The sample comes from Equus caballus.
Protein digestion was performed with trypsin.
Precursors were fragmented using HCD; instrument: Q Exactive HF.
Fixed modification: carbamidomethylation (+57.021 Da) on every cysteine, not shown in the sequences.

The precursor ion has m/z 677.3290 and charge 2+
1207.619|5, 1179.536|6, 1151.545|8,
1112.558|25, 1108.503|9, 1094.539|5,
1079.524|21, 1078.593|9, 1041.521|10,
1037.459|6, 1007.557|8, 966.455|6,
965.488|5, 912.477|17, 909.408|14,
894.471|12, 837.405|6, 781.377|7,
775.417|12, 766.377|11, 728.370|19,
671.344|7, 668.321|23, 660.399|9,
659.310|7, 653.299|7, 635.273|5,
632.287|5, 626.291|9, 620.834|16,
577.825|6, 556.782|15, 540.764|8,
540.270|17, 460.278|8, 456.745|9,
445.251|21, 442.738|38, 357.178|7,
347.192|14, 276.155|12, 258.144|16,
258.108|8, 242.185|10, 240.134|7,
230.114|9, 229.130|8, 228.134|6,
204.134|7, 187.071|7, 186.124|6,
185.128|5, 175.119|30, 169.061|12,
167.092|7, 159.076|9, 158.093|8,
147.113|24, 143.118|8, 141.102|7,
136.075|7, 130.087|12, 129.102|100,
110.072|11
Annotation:
158.093: y1-NH3+
159.076: a2+
169.061: b2-H2O+
175.119: y1+
187.071: b2+
229.130: y2-NH3+
230.114: a3+
258.108: b3+
442.738: y9++
445.251: y5+
540.270: y11-NH3++
626.291: b6+
668.321: precursor-H2O++
671.344: y7+
728.370: y8+
909.408: b9+
1037.459: b11+
1079.524: y11-NH3+
1108.503: b12+
1151.545: a13+
1179.536: b13+
ID: (+42.01)-SGAPDRGPEAGAAR, 0.99
Mods: acetylation on the N-terminus
Elemental formula: C54H88N20O21
Theoretical neutral mass: 1352.6433 Da
Error: +0.1 ppm
Species: Equus caballus
Precursor neutral mass: 1352.643 Da
Order not fixed by the main ion series: S1-G2, P4-D5, P8-E9, A10-G11
Probably co-isolated: LKAEHDSILAEK/2 at m/z 677.37, with y1+ 147.113, b2+ 242.185, y2+ 276.155, y3+ 347.192, y4+ 460.278, y7+ 775.417, b8+ 894.471, y8+ 912.477, b9+ 1007.557, y9+ 1041.521, b10+ 1078.593, y10+ 1112.558